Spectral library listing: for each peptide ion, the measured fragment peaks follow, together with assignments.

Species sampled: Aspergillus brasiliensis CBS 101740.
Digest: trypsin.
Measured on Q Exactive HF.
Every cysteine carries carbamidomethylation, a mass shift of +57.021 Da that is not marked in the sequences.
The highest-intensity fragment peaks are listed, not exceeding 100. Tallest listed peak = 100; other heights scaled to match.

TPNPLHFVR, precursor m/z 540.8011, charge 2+
81.684 [4]
84.045 [5]
84.081 [5]
86.097 [22] (immonium L/I)
87.056 [28] (immonium N)
90.944 [4]
110.071 [11] (immonium H)
113.180 [4]
113.331 [4]
120.081 [13] (immonium F)
121.617 [6]
129.102 [8]
134.933 [3]
136.075 [11]
171.112 [33] (a2)
172.491 [4]
173.128 [10]
175.119 [24] (y1)
183.150 [5]
184.108 [8] (internal-PN-CO)
184.228 [5]
195.077 [4]
198.123 [4]
199.108 [28] (b2)
212.103 [32] (internal-PN)
219.149 [4]
274.186 [5] (y2)
279.660 [14] (y4 2+)
296.123 [7] (b3-NH3)
313.149 [4] (b3)
325.186 [4] (internal-NPL)
334.975 [4]
384.728 [41] (y6 2+)
393.173 [7] (b4-NH3)
421.253 [16] (y3)
424.720 [5]
433.233 [4] (y7-NH3 2+)
441.749 [13] (y7 2+)
490.278 [19] (y8 2+)
558.313 [32] (y4)
650.532 [4]
671.398 [8] (y5)
681.375 [5]
768.450 [100] (y6)
821.443 [5]
882.490 [33] (y7)
893.443 [6]
How sure: 0.99

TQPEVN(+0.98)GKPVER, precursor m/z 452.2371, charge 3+
94.115 [21]
96.100 [20]
114.024 [20]
119.081 [100]
129.102 [61]
136.076 [50]
175.119 [68] (y1)
195.077 [46]
199.108 [38] (internal-PE-CO)
227.102 [74] (internal-PE)
230.115 [53] (b2)
326.170 [27] (internal-PEV)
400.715 [28] (y7 2+)
445.716 [36]
500.286 [50] (y4)
563.296 [26] (y10 2+)
685.394 [37] (y6)
800.420 [34] (y7)
819.719 [20]
899.493 [32] (y8)
1028.525 [24] (y9)
How sure: 0.99